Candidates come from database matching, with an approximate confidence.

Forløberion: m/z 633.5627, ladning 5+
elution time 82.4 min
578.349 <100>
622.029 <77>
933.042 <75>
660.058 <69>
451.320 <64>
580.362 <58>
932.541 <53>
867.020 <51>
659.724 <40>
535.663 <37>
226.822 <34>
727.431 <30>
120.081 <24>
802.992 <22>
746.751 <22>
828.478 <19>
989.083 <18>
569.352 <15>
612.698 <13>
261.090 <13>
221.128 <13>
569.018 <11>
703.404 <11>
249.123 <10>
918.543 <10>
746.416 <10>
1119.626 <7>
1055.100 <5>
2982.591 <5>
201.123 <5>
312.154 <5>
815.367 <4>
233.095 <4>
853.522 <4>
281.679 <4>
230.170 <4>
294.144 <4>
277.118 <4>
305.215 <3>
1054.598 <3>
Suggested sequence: (+304.21)-FK(+304.21)RPVVPGDQMIMEVTFEK(+304.21) (very strong)
Modified residues: a TMTpro tag on the N-terminus, a TMTpro tag on K2 and a TMTpro tag on K19
Molecular formula: C126[13C]21H238N28[15N]6O37S2
Precursor error: +0.5 ppm
Matched intensity: 88%
Bonds covered: 10 of 18
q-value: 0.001
Neutral mass: 3162.777 Da
Ions assigned:
Imm-F	120.081
internal-VT	201.123
internal-TF-28	221.128
internal-ME-28	233.095
internal-TF	249.123
internal-ME	261.090
internal-FE	277.118
y2-18^2	281.679
whole tag	305.215
y1	451.320
b9^3	535.663
b10^3	578.349
y2	580.362
b11^3	622.029
b12^3	659.724
b12^3 isotope	660.058
b13^3	703.404
y3	727.431
b14^3	746.416
b14^3 isotope	746.751
b9^2	802.992
y4	828.478
b10^2	867.020
b11^2	932.541
b11^2 isotope	933.042
b12^2	989.083
b13^2	1054.598
b13^2 isotope	1055.100

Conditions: Enzyme: trypsin. Tandem mass spectra were obtained on Orbitrap Fusion Lumos.